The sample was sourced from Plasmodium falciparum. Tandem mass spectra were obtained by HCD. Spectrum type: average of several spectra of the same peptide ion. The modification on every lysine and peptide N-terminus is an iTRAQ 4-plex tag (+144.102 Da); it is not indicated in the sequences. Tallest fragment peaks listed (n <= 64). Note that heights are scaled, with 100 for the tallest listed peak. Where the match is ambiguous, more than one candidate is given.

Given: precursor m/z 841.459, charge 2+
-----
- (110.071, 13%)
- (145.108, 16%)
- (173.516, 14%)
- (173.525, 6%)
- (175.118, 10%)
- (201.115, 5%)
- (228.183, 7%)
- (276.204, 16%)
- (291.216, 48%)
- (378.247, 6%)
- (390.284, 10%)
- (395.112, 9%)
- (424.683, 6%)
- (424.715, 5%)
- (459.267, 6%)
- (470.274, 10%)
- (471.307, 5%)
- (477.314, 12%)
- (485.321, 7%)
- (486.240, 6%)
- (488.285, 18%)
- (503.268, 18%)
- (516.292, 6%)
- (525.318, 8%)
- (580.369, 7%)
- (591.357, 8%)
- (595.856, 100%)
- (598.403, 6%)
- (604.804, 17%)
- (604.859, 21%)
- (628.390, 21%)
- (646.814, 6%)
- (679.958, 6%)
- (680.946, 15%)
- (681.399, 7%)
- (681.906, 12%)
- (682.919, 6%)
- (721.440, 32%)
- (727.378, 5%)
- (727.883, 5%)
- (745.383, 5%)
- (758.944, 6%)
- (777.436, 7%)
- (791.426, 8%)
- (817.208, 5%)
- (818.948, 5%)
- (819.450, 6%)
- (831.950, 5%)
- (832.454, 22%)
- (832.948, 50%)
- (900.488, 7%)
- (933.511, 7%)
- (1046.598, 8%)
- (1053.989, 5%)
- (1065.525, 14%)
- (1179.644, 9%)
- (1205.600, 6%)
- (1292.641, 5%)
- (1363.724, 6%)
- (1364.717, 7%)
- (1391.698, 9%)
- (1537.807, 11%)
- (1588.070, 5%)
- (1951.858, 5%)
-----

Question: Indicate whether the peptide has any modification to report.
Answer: Negative.

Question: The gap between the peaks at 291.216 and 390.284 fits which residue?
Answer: gap=99.068; residue=valine (V); residue mass=99.068

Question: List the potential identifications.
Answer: RSDTSLTWNSVK
Match confidence: confident
Next best: none

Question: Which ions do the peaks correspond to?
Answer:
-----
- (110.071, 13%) [unknown]
- (145.108, 16%) [intact tag]
- (173.516, 14%) [unknown]
- (173.525, 6%) [unknown]
- (175.118, 10%) [unknown]
- (201.115, 5%) [unknown]
- (228.183, 7%) [unknown]
- (276.204, 16%) [unknown]
- (291.216, 48%) [y_1]
- (378.247, 6%) [unknown]
- (390.284, 10%) [y_2]
- (395.112, 9%) [unknown]
- (424.683, 6%) [unknown]
- (424.715, 5%) [unknown]
- (459.267, 6%) [unknown]
- (470.274, 10%) [unknown]
- (471.307, 5%) [unknown]
- (477.314, 12%) [y_3]
- (485.321, 7%) [unknown]
- (486.240, 6%) [b_3-NH3]
- (488.285, 18%) [unknown]
- (503.268, 18%) [b_3]
- (516.292, 6%) [unknown]
- (525.318, 8%) [unknown]
- (580.369, 7%) [unknown]
- (591.357, 8%) [y_4]
- (595.856, 100%) [unknown]
- (598.403, 6%) [unknown]
- (604.804, 17%) [unknown]
- (604.859, 21%) [unknown]
- (628.390, 21%) [unknown]
- (646.814, 6%) [b_10++]
- (679.958, 6%) [unknown]
- (680.946, 15%) [unknown]
- (681.399, 7%) [unknown]
- (681.906, 12%) [unknown]
- (682.919, 6%) [unknown]
- (721.440, 32%) [unknown]
- (727.378, 5%) [unknown]
- (727.883, 5%) [unknown]
- (745.383, 5%) [unknown]
- (758.944, 6%) [unknown]
- (777.436, 7%) [y_5]
- (791.426, 8%) [unknown]
- (817.208, 5%) [unknown]
- (818.948, 5%) [unknown]
- (819.450, 6%) [unknown]
- (831.950, 5%) [unknown]
- (832.454, 22%) [prec-H2O++]
- (832.948, 50%) [prec-NH3++]
- (900.488, 7%) [unknown]
- (933.511, 7%) [unknown]
- (1046.598, 8%) [unknown]
- (1053.989, 5%) [unknown]
- (1065.525, 14%) [unknown]
- (1179.644, 9%) [y_9]
- (1205.600, 6%) [b_9]
- (1292.641, 5%) [b_10]
- (1363.724, 6%) [unknown]
- (1364.717, 7%) [unknown]
- (1391.698, 9%) [b_11]
- (1537.807, 11%) [unknown]
- (1588.070, 5%) [unknown]
- (1951.858, 5%) [unknown]
-----

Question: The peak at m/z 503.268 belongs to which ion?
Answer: The peak at m/z 503.268 comes from b_3, that is, the first 3 residues (RSD), charge 1+.